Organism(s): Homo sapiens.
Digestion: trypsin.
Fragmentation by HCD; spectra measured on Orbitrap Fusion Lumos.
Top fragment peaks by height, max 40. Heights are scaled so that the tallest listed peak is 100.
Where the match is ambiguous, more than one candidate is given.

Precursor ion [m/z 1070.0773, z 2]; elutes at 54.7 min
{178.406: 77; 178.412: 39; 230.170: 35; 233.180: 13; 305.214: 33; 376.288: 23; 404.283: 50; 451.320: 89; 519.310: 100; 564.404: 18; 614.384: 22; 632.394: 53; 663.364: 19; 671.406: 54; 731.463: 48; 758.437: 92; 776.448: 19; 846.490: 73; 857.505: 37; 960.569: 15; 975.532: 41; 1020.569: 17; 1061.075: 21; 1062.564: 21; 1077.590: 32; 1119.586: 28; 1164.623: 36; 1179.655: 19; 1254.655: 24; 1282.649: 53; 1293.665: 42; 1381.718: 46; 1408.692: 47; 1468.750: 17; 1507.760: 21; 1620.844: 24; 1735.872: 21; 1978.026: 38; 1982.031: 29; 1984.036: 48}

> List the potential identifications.
(tmtpro)-VDLVDESGYVSGYK(tmtpro), confident, 99%

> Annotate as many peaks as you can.
451.320: y1+ | 614.384: y2+ | 671.406: y3+ | 758.437: y4+ | 857.505: y5+ | 1020.569: y6+ | 1077.590: y7+ | 1164.623: y8+ | 1293.665: y9+ | 1408.692: y10+ | 1507.760: y11+ | 1620.844: y12+ | 1735.872: y13+ | 404.283: b1+ | 519.310: b2+ | 632.394: b3+ | 731.463: b4+ | 846.490: b5+ | 975.532: b6+ | 1062.564: b7+ | 1119.586: b8+ | 1282.649: b9+ | 1381.718: b10+ | 1468.750: b11+ | 376.288: a1+ | 1254.655: a9+ | 1061.075: precursor-H2O++ | 305.214: cleaved tag

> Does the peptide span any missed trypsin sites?
No missed cleavages.

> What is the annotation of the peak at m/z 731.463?
m/z 731.463 is identified as b4+, representing the first 4 residues (VDLV), charge 1+.